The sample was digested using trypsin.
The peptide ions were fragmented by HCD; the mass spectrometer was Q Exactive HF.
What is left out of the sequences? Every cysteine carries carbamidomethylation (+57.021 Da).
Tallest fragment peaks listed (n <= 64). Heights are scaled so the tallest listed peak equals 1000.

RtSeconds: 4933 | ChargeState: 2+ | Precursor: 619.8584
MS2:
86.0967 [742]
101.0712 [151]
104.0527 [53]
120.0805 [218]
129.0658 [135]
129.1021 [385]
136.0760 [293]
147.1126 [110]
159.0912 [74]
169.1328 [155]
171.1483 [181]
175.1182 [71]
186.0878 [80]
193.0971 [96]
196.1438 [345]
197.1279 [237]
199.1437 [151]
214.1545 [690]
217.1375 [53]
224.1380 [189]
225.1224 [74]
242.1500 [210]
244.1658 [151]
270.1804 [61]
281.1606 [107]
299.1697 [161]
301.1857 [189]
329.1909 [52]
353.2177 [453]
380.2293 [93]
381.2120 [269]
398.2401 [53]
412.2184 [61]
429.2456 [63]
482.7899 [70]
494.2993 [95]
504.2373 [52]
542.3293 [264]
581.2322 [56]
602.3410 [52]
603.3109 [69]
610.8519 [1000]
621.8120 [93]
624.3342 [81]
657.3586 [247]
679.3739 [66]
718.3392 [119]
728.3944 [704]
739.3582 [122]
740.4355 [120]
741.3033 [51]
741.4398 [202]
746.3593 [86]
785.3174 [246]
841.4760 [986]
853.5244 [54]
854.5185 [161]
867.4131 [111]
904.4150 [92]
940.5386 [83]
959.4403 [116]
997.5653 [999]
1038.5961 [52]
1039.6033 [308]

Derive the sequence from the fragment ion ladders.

The 2+ precursor ion, m/z 619.8584, has neutral mass 1237.702 Da.

y-ion ladder, read starting at the C-terminus, from H2O plus a proton (19.018):
y1 147.1126: +128.0948 = K
y2 244.1658: +97.0532 = P
y3 301.1857: +57.0199 = G
y4 429.2456: +128.0599 = Q
y5 542.3293: +113.0837 = L/I
y6 657.3586: +115.0293 = D
y7 728.3944: +71.0358 = A
y8 841.4760: +113.0816 = L/I
y9 940.5386: +99.0626 = V
y10 997.5653: +57.0267 = G
Last y ion to MH+: 241.14 = a gap that may be L/I + Q (this step gives no order)

Starting from a proton (1.007), the b series reads from the N-terminus:
b2 242.1500: +241.1427 = a gap that may be L/I + Q (this step gives no order)
b3 299.1697: +57.0197 = G
b4 398.2401: +99.0704 = V

Sequence with mass gaps: {241.1427}GVLADLQGPK. Read L as L or I.

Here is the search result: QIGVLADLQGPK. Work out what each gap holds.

Gap 241.1427 -> QI (241.143)
Its calculated mass is 1237.703 Da, and the precursor gives 1237.702.

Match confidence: very strong
Peak annotations:
- parent-H2O²⁺, 610.8519
- y10, 997.5653
- y8, 841.4760
- L/I immonium, 86.0967
- y7, 728.3944
- a2, 214.1545
- y1-H2O, 129.1021
- b4-NH3, 381.2120
- y5, 542.3293
- y6, 657.3586
- b2, 242.1500
- y3, 301.1857
- b2-H2O, 224.1380
- b3, 299.1697
- a1, 101.0712
- y2, 244.1658
- y1, 147.1126
- b3-H2O, 281.1606
- b5-NH3, 494.2993
- b4-H2O, 380.2293
- y9, 940.5386
- int. QG, 186.0878
- b2-NH3, 225.1224
- b7-H2O, 679.3739
- y4, 429.2456
- y4-NH3, 412.2184
- int. IGV, 270.1804
- b4, 398.2401